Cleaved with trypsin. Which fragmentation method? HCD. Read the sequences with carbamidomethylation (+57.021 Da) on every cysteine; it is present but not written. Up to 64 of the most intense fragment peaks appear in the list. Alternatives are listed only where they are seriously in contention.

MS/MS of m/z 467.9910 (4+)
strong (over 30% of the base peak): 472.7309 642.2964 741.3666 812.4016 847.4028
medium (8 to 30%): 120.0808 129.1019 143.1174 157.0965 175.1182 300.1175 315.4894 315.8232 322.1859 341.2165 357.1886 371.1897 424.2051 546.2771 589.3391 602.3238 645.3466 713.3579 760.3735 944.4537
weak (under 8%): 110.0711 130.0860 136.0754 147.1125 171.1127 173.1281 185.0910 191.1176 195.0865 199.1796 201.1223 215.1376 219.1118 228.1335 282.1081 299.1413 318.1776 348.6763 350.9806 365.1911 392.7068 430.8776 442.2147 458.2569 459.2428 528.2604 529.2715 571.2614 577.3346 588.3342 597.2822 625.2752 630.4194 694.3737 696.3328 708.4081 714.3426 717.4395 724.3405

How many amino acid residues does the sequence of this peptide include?
17 residues.

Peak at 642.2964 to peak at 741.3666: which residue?
Gap 99.0702: valine (V), residue mass 99.0684.

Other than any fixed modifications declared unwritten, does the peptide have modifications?
The answer is no.

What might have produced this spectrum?
AVGHYNVAIPSDVSHFR, probability 0.99

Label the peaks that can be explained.
110.07: imm(H), 120.08: imm(F), 129.10: VG-CO internal, 136.08: imm(Y), 143.12: a2, 157.10: VG internal, 171.11: b2, 175.12: y1, 185.09: PS internal, 195.09: GH internal, 228.13: b3, 282.11: PSD-H2O internal, 300.12: PSD internal, 315.49: y8^3, 322.19: y2, 365.19: b4, 371.19: b7^2, 424.21: y7^2, 442.21: y3-NH3, 459.24: y3, 472.73: y8^2, 528.26: b5, 529.27: y9^2, 546.28: y4, 625.28: b6-NH3, 642.30: b6, 645.35: y5, 724.34: b7-NH3, 741.37: b7, 760.37: y6, 812.40: b8, 847.40: y7, 944.45: y8

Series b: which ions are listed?
b2, b3, b4, b5, b6, b7 and b8.

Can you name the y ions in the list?
y1, y2, y3, y4, y5, y6, y7, y8 and y9.